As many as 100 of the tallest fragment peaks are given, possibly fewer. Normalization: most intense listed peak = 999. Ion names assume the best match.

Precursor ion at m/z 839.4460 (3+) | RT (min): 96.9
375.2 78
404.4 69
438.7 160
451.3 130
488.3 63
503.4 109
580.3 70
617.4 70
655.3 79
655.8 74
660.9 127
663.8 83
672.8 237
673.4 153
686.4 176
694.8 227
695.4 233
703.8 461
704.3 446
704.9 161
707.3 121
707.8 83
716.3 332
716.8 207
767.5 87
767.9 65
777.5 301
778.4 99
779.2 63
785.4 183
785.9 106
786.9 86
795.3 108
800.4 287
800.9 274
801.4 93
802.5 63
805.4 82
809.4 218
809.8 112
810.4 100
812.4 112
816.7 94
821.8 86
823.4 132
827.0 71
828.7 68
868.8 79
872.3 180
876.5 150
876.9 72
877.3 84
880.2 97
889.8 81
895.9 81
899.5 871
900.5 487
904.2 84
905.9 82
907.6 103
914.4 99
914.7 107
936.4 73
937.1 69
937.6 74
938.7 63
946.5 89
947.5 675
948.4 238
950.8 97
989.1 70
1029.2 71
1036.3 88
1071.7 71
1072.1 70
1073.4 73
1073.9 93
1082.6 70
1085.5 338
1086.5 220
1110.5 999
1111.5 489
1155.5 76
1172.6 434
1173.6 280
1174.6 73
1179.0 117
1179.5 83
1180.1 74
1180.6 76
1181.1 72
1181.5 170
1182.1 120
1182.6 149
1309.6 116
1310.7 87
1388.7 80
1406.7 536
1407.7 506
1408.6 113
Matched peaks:
375.2: y3+
488.3: y4+
899.5: y7+
1085.5: y8+
1172.6: y9+
1309.6: y10+
655.3: y10++
1406.7: y11+
703.8: y11++
785.9: y12++
503.4: b2+
617.4: b4+
777.5: b5+
876.5: b6+
947.5: b7+
1110.5: b8+
672.8: b10++
716.3: b11++
809.4: b12++
1071.7: b16++
1155.5: y9-NH3+
1388.7: y11-H2O+
663.8: b10-H2O++
707.3: b11-H2O++
800.4: b12-H2O++
1082.6: a8+
950.8: b14++ or y15++
778.4: b5+ iso1
900.5: y7+ iso1
948.4: b7+ iso1
1086.5: y8+ iso1
1111.5: b8+ iso1
1173.6: y9+ iso1
1310.7: y10+ iso1
1407.7: y11+ iso1
Shortlist:
1. [TMTpro]-VVGGC[Carbamidomethyl]VAYPHSWPWQISLR | 99%
Modified residues: a TMTpro tag on the N-terminus and carbamidomethylation on C5 | Formula: C111[13C]7H175N29[15N]2O28S | Error: +1.7 ppm | Matched intensity: 57% | Bonds covered: 12 of 18 | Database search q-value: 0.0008 | Protein: Plasminogen (PLG, P12545) | Residues: 581-599 | Protein's organism: Macaca mulatta | Order not shown by the fragments: V1-V2, P13-Q15, S17-R19

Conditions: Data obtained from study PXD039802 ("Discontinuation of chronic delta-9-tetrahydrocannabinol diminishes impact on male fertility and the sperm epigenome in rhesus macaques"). This one is from Macaca mulatta. Proteolytic enzyme: trypsin. MS instrument: Orbitrap Fusion. Fragment masses are of low resolution, good to about 0.5 m/z.